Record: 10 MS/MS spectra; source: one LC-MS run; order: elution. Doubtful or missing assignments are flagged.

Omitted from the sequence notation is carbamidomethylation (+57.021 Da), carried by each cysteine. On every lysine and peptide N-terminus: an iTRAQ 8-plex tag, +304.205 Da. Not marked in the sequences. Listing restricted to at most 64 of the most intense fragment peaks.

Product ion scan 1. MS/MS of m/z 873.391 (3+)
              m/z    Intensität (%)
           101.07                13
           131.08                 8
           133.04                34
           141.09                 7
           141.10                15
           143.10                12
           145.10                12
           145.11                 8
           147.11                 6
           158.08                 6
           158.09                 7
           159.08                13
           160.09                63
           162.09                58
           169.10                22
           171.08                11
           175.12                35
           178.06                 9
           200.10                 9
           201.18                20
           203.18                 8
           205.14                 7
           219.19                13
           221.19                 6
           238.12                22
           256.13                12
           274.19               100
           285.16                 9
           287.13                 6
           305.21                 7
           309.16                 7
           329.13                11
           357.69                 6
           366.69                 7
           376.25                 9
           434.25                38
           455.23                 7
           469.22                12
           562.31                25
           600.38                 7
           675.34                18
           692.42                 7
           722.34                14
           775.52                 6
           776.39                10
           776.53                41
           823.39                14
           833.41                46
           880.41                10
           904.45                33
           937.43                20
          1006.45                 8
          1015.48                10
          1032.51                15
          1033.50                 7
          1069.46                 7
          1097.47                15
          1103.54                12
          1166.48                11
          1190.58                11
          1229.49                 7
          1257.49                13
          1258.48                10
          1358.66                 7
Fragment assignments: 175.12 -> y1 | 274.19 -> y2 | 675.34 -> y6 | 776.39 -> y7 | 833.41 -> y8 | 904.45 -> y9 | 1032.51 -> y10 | 1103.54 -> y11 | 1190.58 -> y12 | 1358.66 -> y14 | 434.25 -> b1 | 562.31 -> b2 | 722.34 -> b3 | 823.39 -> b4 | 880.41 -> b5 | 937.43 -> b6 | 1097.47 -> b7 | 1257.49 -> b8 | 158.09 -> y1-NH3 | 1015.48 -> y10-NH3 | 1069.46 -> a7 | 131.08 -> TG-CO internal | 141.10 -> PA-CO internal | 159.08 -> TG internal | 169.10 -> PA internal | 200.10 -> AQ internal | 238.12 -> PAS-H2O internal | 256.13 -> PAS internal | 287.13 -> SAQ internal | 329.13 -> CPA internal | 455.23 -> PASAQ internal | 101.07 -> Imm-Q | 133.04 -> Imm-C(cam)
Interpretation: EQCTGGCCPASAQAGTGQTDVR picked at isotope +3
ID confidence: 99%
From protein: Tenascin-X (TNXB, P22105)
Protein's organism: Homo sapiens

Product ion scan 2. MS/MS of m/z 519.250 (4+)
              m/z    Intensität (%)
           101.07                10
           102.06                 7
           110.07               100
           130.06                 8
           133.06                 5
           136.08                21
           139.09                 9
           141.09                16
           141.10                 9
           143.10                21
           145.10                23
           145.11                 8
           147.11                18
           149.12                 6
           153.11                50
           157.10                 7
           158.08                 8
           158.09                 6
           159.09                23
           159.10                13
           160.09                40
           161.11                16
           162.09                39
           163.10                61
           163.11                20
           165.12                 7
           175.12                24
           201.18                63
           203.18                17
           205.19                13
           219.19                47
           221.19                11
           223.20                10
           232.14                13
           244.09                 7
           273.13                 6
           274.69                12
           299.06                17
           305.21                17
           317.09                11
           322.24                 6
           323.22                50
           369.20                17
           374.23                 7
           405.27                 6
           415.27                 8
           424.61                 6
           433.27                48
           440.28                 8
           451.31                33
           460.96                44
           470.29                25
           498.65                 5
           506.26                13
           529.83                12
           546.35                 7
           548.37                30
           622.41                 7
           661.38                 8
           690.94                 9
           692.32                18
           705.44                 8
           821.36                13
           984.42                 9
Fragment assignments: 175.12 -> y1 | 232.14 -> y2 | 369.20 -> y3 | 506.26 -> y4 | 692.32 -> y6 | 821.36 -> y7 | 984.42 -> y8 | 433.27 -> b1 | 546.35 -> b2 | 661.38 -> b3 | 158.09 -> y1-NH3 | 405.27 -> a1 | 101.07 -> Imm-Q | 102.06 -> Imm-E | 110.07 -> Imm-H | 136.08 -> Imm-Y | 159.09 -> Imm-W | 305.21 -> whole tag
Interpretation: QIDQNWYEGEHHGR picked at isotope +1
ID confidence: 95%
From protein: Sorbin and SH3 domain-containing protein 1 (SORBS1, Q9BX66)
Protein's organism: Homo sapiens

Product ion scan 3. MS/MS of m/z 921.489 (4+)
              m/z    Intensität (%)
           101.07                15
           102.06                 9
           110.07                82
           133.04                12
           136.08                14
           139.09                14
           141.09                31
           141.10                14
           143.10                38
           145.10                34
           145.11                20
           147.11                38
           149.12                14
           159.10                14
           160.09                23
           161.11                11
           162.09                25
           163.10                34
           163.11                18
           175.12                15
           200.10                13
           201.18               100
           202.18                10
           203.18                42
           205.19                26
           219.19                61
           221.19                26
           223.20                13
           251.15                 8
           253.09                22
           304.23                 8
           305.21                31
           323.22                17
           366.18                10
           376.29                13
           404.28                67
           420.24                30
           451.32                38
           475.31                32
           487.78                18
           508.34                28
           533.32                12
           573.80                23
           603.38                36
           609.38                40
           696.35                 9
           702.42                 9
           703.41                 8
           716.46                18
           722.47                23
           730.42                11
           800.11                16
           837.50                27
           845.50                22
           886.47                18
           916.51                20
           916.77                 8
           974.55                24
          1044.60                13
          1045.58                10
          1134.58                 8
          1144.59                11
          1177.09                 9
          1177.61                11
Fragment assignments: 451.32 -> y1 | 508.34 -> y2 | 609.38 -> y3 | 722.47 -> y4 | 837.50 -> y5 | 974.55 -> y6 | 487.78 -> y6²⁺ | 404.28 -> b1 | 475.31 -> b2 | 603.38 -> b3 | 716.46 -> b4 | 845.50 -> b5 | 1044.60 -> b7 | 376.29 -> a1 | 366.18 -> IHD internal | 101.07 -> Imm-Q | 102.06 -> Imm-E | 110.07 -> Imm-H | 133.04 -> Imm-C(cam) | 305.21 -> whole tag
Interpretation: VAQLEAQCQEPCKDTVQIHDITGK picked at isotope +2
ID confidence: 70%
Other contenders: VAQLEAQCQEPCKDTVQ(+0.98)IHDITGK picked at isotope +1 [10%]; VAQLEAQCQ(+0.98)EPCKDTVQIHDITGK picked at isotope +1 [10%]; VAQLEAQ(+0.98)CQEPCKDTVQIHDITGK picked at isotope +1 [5%]
From protein: Fibrinogen gamma chain (FGG, P02679)
Protein's organism: Homo sapiens

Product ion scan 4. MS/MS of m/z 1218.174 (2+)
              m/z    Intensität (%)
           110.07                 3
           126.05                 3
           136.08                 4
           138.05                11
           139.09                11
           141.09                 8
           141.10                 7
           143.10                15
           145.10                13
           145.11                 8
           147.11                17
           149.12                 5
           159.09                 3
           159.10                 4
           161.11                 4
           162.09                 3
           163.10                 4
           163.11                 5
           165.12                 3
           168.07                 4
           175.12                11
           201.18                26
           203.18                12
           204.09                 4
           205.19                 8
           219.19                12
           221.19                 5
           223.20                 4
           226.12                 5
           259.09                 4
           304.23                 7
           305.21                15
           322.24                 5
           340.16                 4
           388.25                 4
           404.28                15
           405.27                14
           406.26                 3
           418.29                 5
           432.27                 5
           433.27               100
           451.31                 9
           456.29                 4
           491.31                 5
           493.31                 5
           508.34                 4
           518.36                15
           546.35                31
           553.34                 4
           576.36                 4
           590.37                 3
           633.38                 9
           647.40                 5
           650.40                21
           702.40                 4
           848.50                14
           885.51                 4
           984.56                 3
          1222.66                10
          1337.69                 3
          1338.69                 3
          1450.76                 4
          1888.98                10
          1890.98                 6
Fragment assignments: 175.12 -> y1 | 456.29 -> y4 | 553.34 -> y5 | 650.40 -> y6 | 848.50 -> y8 | 1222.66 -> y11 | 1337.69 -> y12 | 1450.76 -> y13 | 1888.98 -> y17 | 433.27 -> b1 | 546.35 -> b2 | 885.51 -> b5 | 984.56 -> b6 | 633.38 -> y6-NH3 | 405.27 -> a1 | 518.36 -> a2 | 226.12 -> PQ internal | 340.16 -> PQN internal | 159.09 -> Imm-W | 1338.69 -> y12 iso1
Interpretation: QLPQNVLDTSWPTPPPALR picked at isotope +1
ID confidence: 99%
From protein: Unconventional myosin-Ic (MYO1C, O00159)
Protein's organism: Homo sapiens

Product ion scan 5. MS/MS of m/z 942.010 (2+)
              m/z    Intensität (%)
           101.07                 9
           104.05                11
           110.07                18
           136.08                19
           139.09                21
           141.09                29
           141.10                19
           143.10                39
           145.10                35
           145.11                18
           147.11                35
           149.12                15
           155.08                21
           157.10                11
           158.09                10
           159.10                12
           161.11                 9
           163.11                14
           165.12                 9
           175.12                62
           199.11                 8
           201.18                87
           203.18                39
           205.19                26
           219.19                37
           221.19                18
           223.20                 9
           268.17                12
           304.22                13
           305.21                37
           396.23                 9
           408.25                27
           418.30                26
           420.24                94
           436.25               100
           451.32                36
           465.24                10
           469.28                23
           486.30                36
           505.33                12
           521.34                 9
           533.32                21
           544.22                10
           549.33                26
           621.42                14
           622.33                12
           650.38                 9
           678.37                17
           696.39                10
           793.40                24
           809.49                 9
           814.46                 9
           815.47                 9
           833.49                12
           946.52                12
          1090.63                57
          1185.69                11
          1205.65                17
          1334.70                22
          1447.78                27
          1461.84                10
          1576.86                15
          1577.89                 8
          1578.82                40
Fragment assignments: 175.12 -> y1 | 486.30 -> y4 | 833.49 -> y7 | 1090.63 -> y10 | 1205.65 -> y11 | 1334.70 -> y12 | 1447.78 -> y13 | 436.25 -> b1 | 549.33 -> b2 | 793.40 -> b4 | 158.09 -> y1-NH3 | 469.28 -> y4-NH3 | 408.25 -> a1 | 521.34 -> a2 | 650.38 -> a3 | 104.05 -> Imm-M
Interpretation: MIEN(+0.98)GSLSFLPTLR
ID confidence: 99%
From protein: Biglycan (BGN, P21810)
Protein's organism: Homo sapiens

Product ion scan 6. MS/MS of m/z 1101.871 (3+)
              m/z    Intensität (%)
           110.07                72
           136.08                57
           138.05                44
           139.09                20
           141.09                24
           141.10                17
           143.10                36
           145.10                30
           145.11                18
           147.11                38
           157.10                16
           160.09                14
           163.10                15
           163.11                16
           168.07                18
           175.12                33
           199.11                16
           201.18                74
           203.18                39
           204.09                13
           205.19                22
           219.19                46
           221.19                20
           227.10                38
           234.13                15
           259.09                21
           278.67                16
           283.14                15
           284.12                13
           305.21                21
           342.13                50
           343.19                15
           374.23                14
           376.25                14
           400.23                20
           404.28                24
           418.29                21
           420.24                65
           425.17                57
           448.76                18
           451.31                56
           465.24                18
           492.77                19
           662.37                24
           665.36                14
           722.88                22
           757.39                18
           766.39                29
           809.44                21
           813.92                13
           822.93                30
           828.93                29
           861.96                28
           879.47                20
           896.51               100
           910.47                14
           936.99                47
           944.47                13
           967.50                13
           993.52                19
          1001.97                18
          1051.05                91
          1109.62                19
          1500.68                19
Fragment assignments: 175.12 -> y1 | 400.23 -> y3 | 278.67 -> y4²⁺ | 343.19 -> y5²⁺ | 492.77 -> y8²⁺ | 828.93 -> y14²⁺ | 420.24 -> b1 | 662.37 -> b3 | 809.44 -> b4 | 910.47 -> b5 | 967.50 -> y8-NH3 | 136.08 -> Imm-Y
Interpretation: DLEFTIYDDDDVSPFLEGLEERPQR picked at isotope +1
ID confidence: 90%
From protein: Proteasome subunit alpha type-1 (PSMA1, P25786)
Protein's organism: Homo sapiens

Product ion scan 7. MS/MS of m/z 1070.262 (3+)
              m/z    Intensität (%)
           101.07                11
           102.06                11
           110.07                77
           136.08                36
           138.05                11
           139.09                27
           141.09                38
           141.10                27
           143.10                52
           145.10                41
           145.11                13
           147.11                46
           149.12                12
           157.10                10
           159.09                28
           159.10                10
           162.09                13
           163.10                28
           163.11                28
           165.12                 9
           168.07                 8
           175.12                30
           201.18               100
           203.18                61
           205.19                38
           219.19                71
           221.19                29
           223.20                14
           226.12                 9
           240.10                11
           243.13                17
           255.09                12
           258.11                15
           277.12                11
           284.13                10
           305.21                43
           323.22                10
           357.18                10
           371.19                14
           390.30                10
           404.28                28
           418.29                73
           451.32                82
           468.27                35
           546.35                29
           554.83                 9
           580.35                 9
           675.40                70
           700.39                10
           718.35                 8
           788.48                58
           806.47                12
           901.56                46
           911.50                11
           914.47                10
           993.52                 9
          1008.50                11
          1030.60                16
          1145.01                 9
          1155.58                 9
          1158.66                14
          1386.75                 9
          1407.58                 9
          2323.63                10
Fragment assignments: 451.32 -> y1 | 580.35 -> y2 | 911.50 -> y10²⁺ | 418.29 -> b1 | 546.35 -> b2 | 675.40 -> b3 | 788.48 -> b4 | 901.56 -> b5 | 1030.60 -> b6 | 1158.66 -> b7 | 390.30 -> a1 | 357.18 -> QLD internal | 101.07 -> Imm-Q | 102.06 -> Imm-E | 136.08 -> Imm-Y | 305.21 -> whole tag
Interpretation: IQEIIEQLDVTTSEYEKEK picked at isotope +1
ID confidence: 99%
From protein: 60 kDa heat shock protein, mitochondrial (HSPD1, P10809)
Protein's organism: Homo sapiens

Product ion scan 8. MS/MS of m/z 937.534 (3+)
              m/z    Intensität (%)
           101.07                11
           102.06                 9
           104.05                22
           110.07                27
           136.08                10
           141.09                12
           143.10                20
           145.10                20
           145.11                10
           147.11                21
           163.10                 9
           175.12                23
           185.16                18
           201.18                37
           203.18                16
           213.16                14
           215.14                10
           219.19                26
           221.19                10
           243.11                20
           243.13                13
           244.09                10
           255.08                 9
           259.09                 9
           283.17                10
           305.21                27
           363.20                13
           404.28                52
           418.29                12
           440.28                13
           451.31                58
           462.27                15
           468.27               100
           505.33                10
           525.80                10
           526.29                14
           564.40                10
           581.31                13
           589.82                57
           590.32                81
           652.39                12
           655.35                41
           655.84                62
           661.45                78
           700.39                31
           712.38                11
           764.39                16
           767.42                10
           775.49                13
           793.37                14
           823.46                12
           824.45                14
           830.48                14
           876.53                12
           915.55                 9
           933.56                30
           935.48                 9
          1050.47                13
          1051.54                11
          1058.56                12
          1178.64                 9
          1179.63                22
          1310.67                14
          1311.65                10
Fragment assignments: 451.31 -> y1 | 564.40 -> y2 | 661.45 -> y3 | 775.49 -> y4 | 876.53 -> y5 | 933.56 -> y6 | 404.28 -> b1 | 505.33 -> b2 | 652.39 -> b3 | 767.42 -> b4 | 824.45 -> b5 | 1179.63 -> b8 | 1310.67 -> b9 | 915.55 -> y6-H2O | 101.07 -> Imm-Q | 102.06 -> Imm-E | 104.05 -> Imm-M | 305.21 -> whole tag
Interpretation: VTFN(+0.98)GLNQMIVIELGTNPLK
ID confidence: 90%
From protein: Decorin (DCN, P07585)
Protein's organism: Homo sapiens

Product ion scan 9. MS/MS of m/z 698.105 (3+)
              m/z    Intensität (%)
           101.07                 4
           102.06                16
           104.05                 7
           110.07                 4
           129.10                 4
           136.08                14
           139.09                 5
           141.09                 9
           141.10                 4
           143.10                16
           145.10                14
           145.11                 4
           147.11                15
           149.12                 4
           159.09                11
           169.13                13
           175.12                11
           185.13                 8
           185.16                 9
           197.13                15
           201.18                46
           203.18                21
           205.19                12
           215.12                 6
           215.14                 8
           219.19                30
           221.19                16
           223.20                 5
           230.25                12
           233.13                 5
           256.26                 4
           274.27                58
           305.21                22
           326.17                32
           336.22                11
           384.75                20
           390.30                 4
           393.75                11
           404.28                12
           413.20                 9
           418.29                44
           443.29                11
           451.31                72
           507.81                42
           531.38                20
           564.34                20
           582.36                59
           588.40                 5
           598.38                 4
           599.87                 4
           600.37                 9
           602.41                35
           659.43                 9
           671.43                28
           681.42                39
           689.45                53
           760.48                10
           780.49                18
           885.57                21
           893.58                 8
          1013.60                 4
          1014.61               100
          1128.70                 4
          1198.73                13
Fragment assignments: 451.31 -> y1 | 582.36 -> y2 | 681.42 -> y3 | 780.49 -> y4 | 893.58 -> y5 | 418.29 -> b1 | 531.38 -> b2 | 602.41 -> b3 | 689.45 -> b4 | 885.57 -> b6 | 1014.61 -> b7 | 1198.73 -> b9 | 564.34 -> y2-H2O | 671.43 -> b4-H2O | 390.30 -> a1 | 169.13 -> PV-CO internal | 185.13 -> LA internal | 197.13 -> PV internal | 326.17 -> PVE internal | 413.20 -> SPVE internal | 102.06 -> Imm-E | 104.05 -> Imm-M
Interpretation: ILASPVELALVVMK picked at isotope +1
ID confidence: 99%
From protein: UDP-glucose:glycoprotein glucosyltransferase 1 (UGGT1, Q9NYU2)
Protein's organism: Homo sapiens

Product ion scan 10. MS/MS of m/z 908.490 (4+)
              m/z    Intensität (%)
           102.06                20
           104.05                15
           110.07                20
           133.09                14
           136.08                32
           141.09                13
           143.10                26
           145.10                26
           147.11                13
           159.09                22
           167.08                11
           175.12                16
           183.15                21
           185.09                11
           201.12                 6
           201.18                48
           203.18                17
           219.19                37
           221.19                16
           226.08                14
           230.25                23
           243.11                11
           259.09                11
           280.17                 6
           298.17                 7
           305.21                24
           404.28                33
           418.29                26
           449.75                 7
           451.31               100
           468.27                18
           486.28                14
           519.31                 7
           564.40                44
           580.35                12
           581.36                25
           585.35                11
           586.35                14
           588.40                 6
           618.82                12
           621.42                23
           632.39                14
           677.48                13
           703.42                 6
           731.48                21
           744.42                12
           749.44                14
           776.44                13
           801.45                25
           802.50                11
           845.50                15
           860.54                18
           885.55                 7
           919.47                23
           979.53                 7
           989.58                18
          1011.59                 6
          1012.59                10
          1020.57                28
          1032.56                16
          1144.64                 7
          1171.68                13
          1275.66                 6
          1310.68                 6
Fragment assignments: 451.31 -> y1 | 564.40 -> y2 | 621.42 -> y3 | 1012.59 -> y6 | 468.27 -> b1 | 581.36 -> b2 | 744.42 -> b3 | 801.45 -> b4 | 1011.59 -> b6 | 1310.68 -> b9-H2O | 280.17 -> PIS-H2O internal | 298.17 -> PIS internal | 102.06 -> Imm-E | 136.08 -> Imm-Y | 159.09 -> Imm-W | 305.21 -> whole tag
Interpretation: YIYGPIESTIYPISGSSLDWAYDLGIK picked at isotope +1
ID confidence: 90%
From protein: Mast cell carboxypeptidase A (CPA3, P15088)
Protein's organism: Homo sapiens

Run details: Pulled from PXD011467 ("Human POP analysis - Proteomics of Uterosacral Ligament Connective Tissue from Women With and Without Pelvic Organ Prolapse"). Source organism: Homo sapiens. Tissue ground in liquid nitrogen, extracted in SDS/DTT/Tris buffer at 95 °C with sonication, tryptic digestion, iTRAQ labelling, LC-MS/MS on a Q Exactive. Conditions of this sample: material: uterosacral ligament connective tissue. Proteolysis: trypsin. The spectra were recorded on Q Exactive.